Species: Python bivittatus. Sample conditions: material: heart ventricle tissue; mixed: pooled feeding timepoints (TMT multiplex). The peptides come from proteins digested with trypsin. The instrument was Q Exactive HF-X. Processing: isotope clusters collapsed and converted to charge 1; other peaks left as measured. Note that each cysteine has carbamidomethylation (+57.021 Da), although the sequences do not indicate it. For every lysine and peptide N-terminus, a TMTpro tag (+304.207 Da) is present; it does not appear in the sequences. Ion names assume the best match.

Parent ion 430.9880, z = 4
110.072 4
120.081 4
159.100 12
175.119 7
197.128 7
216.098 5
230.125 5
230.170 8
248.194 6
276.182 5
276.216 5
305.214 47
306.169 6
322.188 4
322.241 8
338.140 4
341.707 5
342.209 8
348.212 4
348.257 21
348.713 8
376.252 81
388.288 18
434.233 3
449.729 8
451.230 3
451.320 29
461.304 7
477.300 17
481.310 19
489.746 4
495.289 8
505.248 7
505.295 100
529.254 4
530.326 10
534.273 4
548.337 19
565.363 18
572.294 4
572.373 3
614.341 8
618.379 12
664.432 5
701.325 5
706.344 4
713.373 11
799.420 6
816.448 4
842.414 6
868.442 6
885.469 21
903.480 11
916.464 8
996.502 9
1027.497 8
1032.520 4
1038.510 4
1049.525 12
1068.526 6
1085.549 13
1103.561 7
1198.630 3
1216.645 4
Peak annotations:
451.320 → y1
565.363 → y2
664.432 → y3
1032.520 → y6
1103.561 → y7
1216.645 → y8
376.252 → b1
505.295 → b2
618.379 → b3
842.414 → b5
548.337 → y2-NH3
1085.549 → y7-H2O
1198.630 → y8-H2O
348.257 → a1
477.300 → a2
216.098 → int SQ
305.214 → intact tag
Top hit: AEIAESQVNK and an aluminium ion in place of three protons (+23.958 Da), position not fixed by the fragments, 90%
Protein: Myosin heavy chain, cardiac muscle isoform isoform X3 (LOC103050634, A0A9F2QWV4)